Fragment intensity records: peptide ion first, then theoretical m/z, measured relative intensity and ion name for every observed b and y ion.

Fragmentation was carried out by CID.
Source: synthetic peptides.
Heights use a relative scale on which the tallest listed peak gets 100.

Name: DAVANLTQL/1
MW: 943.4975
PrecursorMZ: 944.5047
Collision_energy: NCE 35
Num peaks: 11
357.177 2 b4
361.208 4 y3
471.220 6 b5
474.292 5 y4
584.304 64 b6
588.335 19 y5
659.372 21 y6
685.352 49 b7
758.441 14 y7
813.410 100 b8
829.478 1 y8

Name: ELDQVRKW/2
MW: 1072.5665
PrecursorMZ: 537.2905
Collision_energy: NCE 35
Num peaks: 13
205.097 36 y1
243.134 9 b2
333.192 18 y2
358.714 91 y5^2+
416.227 100 y6^2+
435.246 82 b7^2+
472.769 91 y7^2+
489.293 73 y3
588.362 45 y4
716.420 64 y5
741.389 27 b6
831.447 73 y6
869.484 73 b7

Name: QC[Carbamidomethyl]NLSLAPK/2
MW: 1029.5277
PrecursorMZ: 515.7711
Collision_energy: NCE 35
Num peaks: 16
147.113 3 y1
214.647 4 y4^2+
244.166 100 y2
289.096 10 b2
315.203 65 y3
371.727 5 y7^2+
403.139 11 b3
428.287 56 y4
451.742 8 y8^2+
603.255 26 b5
628.403 18 y6
716.340 8 b6
742.446 32 y7
787.377 18 b7
884.429 20 b8
902.476 16 y8

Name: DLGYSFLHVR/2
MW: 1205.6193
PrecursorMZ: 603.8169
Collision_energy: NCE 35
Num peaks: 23
175.119 7 y1
229.118 14 b2
274.187 11 y2
286.140 18 b3
336.203 3 y5^2+
379.719 10 y6^2+
411.246 32 y3
449.203 11 b4
461.251 24 y7^2+
467.227 4 b8^2+
489.761 100 y8^2+
516.761 10 b9^2+
524.330 31 y4
536.235 43 b5
546.303 48 y9^2+
671.399 55 y5
683.304 18 b6
758.431 95 y6
796.388 13 b7
921.494 12 y7
933.446 10 b8
978.516 37 y8
1032.515 9 b9